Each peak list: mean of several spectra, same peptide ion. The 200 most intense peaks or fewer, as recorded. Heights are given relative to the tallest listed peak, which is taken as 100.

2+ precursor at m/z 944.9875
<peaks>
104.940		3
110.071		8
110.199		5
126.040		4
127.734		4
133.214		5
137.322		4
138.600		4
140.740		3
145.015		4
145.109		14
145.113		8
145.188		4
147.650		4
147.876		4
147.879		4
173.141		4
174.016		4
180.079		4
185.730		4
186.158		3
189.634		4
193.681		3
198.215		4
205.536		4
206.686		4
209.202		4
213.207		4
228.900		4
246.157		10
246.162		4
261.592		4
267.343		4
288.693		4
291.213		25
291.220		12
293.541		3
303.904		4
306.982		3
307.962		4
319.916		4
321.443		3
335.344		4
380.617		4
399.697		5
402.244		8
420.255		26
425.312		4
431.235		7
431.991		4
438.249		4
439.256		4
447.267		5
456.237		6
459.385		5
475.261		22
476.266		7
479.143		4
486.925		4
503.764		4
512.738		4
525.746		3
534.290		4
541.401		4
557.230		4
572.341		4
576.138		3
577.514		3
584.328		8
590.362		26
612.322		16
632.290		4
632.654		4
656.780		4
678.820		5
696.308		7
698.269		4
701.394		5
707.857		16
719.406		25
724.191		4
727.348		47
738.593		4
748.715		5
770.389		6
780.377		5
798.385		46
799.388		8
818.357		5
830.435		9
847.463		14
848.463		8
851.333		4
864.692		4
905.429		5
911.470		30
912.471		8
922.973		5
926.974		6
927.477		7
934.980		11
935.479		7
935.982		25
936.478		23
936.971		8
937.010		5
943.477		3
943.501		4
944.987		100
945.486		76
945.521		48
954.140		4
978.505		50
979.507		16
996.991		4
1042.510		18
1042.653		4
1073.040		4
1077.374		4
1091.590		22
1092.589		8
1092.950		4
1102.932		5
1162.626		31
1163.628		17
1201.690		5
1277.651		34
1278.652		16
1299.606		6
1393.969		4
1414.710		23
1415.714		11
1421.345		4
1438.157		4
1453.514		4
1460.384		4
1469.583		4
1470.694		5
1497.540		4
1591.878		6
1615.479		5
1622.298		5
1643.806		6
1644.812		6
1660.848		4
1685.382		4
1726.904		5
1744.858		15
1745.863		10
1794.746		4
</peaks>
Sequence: [iTRAQ4plex]-TTQHDAIMQEGIEK[iTRAQ4plex]
Probability correct: 99%
Runners-up: n/a
Intensity explained: 64%
Bond coverage: 12 of 13
Residues whose order the peaks leave open: T2-Q3
Annotation:
mz,ion
110.071,imm(H)
145.109,cleaved tag
246.157,b1
291.213,y1
402.244,y2-H2O
420.255,y2
447.267,a3
456.237,b7 2+
475.261,b3
476.266,b3 iso1
584.328,a4
590.362,y4
612.322,b4
678.820,b11 2+
701.394,y5-H2O
707.857,y11 2+
719.406,y5
727.348,b5
770.389,a6
780.377,b6-H2O
798.385,b6
799.388,b6 iso1
830.435,y6-NH3
847.463,y6
848.463,y6 iso1
911.470,b7
912.471,b7 iso1
935.982,p-H2O 2+
936.478,p-H2O 2+ iso1
936.971,p-H2O 2+ iso2
944.987,p 2+
945.486,p 2+ iso1
978.505,y7
979.507,y7 iso1
1042.510,b8
1091.590,y8
1092.589,y8 iso1
1162.626,y9
1163.628,y9 iso1
1277.651,y10
1278.652,y10 iso1
1299.606,b10
1414.710,y11
1415.714,y11 iso1
1643.806,y13
1644.812,y13 iso1

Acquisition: The sample comes from Plasmodium falciparum. Fragmentation was carried out by HCD.